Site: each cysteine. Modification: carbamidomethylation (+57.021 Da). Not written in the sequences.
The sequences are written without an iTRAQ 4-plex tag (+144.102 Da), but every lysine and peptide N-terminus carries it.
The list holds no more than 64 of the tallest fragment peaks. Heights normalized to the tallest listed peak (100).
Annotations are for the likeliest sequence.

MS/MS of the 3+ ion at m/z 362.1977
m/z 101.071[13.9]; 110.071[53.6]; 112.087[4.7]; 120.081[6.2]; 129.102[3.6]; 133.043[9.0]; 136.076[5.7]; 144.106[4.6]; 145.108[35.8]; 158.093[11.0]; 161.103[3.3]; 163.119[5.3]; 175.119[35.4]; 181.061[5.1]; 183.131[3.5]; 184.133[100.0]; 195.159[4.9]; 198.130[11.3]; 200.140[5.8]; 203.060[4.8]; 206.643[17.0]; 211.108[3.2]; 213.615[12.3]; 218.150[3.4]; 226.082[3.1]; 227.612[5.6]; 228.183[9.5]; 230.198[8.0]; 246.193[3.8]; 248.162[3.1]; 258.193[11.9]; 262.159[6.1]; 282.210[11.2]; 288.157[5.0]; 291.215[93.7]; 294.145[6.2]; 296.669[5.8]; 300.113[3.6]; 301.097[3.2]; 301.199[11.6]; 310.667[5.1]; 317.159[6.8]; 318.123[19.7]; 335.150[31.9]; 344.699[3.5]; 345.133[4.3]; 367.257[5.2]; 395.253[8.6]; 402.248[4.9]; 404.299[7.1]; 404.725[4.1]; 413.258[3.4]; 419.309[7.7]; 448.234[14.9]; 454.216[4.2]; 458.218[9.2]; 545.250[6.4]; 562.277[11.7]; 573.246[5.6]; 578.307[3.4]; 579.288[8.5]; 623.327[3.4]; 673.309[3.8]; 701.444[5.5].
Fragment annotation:
mz,ion
175.119,y1+
335.150,y2+
448.234,y3+
562.277,y4+
258.193,b1+
395.253,b2+
198.130,b2++
262.159,b3++
158.093,y1-NH3+
318.123,y2-NH3+
545.250,y4-NH3+
673.309,y5-NH3+
310.667,b4-NH3++
230.198,a1+
367.257,a2+
101.071,immonium Q
110.071,immonium H
112.087,immonium R-NH3
133.043,immonium C(cam)
145.108,intact tag
Top hit: LHQNICR, 0.99
Calculated monoisotopic mass: 1083.5729 Da; Matched intensity: 41%; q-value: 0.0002; Taxon: Mus musculus; Precursor neutral mass: 1083.571 Da

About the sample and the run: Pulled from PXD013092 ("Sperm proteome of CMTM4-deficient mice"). Species of origin: Mus musculus. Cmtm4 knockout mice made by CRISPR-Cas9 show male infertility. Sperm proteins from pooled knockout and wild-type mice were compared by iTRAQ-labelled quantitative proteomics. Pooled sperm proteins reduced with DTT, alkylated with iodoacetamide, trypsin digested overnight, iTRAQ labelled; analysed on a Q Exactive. The digesting enzyme was trypsin. Tandem mass spectra were obtained on Q Exactive.